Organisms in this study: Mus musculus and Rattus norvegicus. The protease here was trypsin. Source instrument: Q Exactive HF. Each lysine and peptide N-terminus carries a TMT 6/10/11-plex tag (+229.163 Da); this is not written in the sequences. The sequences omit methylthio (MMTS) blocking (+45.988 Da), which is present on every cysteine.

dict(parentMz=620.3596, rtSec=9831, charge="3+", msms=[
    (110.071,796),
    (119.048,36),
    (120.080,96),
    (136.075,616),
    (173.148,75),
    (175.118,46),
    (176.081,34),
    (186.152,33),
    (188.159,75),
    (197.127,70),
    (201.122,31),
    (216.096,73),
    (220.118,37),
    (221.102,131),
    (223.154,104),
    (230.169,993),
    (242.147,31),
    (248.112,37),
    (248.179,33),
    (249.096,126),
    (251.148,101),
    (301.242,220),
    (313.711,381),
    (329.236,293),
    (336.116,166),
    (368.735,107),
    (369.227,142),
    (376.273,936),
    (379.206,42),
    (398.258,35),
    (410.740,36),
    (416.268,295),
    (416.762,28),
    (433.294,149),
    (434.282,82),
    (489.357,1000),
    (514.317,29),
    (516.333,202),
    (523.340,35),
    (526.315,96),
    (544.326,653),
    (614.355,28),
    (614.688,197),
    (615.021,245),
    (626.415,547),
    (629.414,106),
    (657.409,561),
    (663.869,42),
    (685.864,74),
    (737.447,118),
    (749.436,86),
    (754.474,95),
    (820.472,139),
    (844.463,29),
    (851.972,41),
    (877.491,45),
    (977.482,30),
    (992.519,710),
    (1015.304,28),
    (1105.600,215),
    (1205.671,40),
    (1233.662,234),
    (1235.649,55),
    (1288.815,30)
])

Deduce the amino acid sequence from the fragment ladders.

In neutral form, the 3+ precursor at m/z 620.3596 has a mass of 1858.057 Da.

Stepping through the y ions from the C-terminus, beginning from water plus a proton (19.018):
y1 376.273: +357.255 = K(+229.16)
y2 489.357: +113.084 = L/I
y3 626.415: +137.058 = H
y4 754.474: +128.059 = Q
MH+ - last y ion: 1104.59 = a gap, not read here

Reading from the N-terminal end, the b series starts at a proton (1.007):
b1 329.236: +328.229 = V with the terminal +229.16
b2 416.268: +87.032 = S
b3 544.326: +128.058 = Q
b4 657.409: +113.083 = L/I
b5 820.472: +163.063 = Y
b6 877.491: +57.019 = G
b7 992.519: +115.028 = D
b8 1105.600: +113.081 = L/I
b9 1233.662: +128.062 = Q
MH+ - H2O - last b ion: 607.39 = a gap, not read here

The matched sequence, VSQLYGDLQHLK, has a theoretical mass of 1858.072 Da. The mass differences alone cannot distinguish L from I.

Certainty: very high
Ion assignments: Imm-H at 110.071, Imm-Y at 136.075, int. SQ at 216.096, int. HL-CO at 223.154, intact tag at 230.169, int. QL at 242.147, int. HL at 251.148, a1 at 301.242, y3++ at 313.711, b1 at 329.236, int. YGD at 336.116, y4-NH3++ at 369.227, y1 at 376.273, int. LQH at 379.206, b2-H2O at 398.258, b2 at 416.268, y5++ at 434.282, y2 at 489.357, a3 at 516.333, b3-H2O at 526.315, b3 at 544.326, parent-H2O+++ at 614.355, parent-NH3+++ at 614.688, parent-NH3+++ M+1 at 615.021, y3 at 626.415, a4 at 629.414, b4 at 657.409, b10++ at 685.864, y4-NH3 at 737.447, y4 at 754.474, b5 at 820.472, b6 at 877.491, b7 at 992.519, b8 at 1105.600, a9 at 1205.671, b9 at 1233.662